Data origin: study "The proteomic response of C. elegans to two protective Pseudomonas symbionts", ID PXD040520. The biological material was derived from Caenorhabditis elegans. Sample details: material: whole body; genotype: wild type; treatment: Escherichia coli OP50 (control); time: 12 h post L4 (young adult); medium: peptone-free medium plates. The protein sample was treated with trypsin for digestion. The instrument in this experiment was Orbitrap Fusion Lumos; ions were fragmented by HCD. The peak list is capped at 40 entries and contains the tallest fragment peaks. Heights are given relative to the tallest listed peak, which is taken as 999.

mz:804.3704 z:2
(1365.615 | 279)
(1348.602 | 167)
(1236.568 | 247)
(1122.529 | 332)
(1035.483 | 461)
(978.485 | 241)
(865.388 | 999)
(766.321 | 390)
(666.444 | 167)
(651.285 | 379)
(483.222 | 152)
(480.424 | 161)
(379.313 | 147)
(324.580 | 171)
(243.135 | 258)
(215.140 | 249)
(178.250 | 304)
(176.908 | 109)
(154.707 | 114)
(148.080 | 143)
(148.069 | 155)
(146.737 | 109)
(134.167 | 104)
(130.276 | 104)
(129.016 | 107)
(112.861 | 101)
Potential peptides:
  LEENSGIVDC[+57.0215]QSTR, confident, 99%
PTMs: carbamidomethylation on C10
Chemical formula: C63H106N20O27S
Theoretical neutral mass: 1606.7257 Da
Precursor mass error: +0.3 ppm
Intensity explained: 65%
Explained peaks: 215.14 [a2], 243.14 [b2], 651.29 [y5], 766.32 [y6], 865.39 [y7], 978.49 [y8], 1035.48 [y9], 1122.53 [y10], 1236.57 [y11], 1348.60 [y12-NH3], 1365.62 [y12]